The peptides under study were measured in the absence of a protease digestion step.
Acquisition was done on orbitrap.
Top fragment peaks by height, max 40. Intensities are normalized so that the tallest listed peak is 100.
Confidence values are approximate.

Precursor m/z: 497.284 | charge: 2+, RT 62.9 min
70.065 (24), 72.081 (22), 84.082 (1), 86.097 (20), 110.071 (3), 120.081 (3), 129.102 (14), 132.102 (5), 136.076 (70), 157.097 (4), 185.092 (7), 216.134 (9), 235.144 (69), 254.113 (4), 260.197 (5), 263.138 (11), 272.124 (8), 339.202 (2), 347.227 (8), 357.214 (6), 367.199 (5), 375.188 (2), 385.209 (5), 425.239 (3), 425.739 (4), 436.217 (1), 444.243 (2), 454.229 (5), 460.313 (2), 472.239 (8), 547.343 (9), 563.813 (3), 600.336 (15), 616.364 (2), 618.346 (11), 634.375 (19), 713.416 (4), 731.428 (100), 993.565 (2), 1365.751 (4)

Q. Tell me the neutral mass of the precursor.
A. Multiplying (m/z − 1.00728) by 2 gives a neutral mass of 992.553 Da.

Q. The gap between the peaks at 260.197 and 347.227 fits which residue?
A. Subtraction gives 87.030, which matches the residue mass of serine (S) (87.032).

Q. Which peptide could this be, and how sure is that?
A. {"VYPSSLSKI": "99%"}

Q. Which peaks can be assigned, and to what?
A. {"70.07": "P immonium", "72.08": "V immonium", "84.08": "K-NH3 immonium", "86.10": "L/I immonium", "132.10": "y1", "136.08": "Y immonium", "157.10": "int. PS-CO", "185.09": "int. PS", "216.13": "int. SK", "235.14": "a2", "254.11": "int. PSS-H2O", "260.20": "y2", "263.14": "b2", "272.12": "int. PSS", "347.23": "y3", "357.21": "y7-H2O 2+", "375.19": "int. SSLS", "385.21": "int. PSSL", "460.31": "y4", "472.24": "int. PSSLS", "547.34": "y5", "600.34": "int. PSSLSK", "616.36": "y6-H2O", "634.38": "y6", "713.42": "y7-H2O", "731.43": "y7", "993.57": "precursor"}

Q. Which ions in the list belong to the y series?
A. y1, y2, y3, y4, y5, y6 and y7.

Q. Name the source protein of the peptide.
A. Cullin-associated NEDD8-dissociated protein 1 (CAND1, Q86VP6), residues 722 to 730.

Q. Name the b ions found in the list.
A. b2.

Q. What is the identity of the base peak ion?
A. The peak at m/z 731.428 is the ion y7, which here means the last 7 residues (PSSLSKI), charge 1+.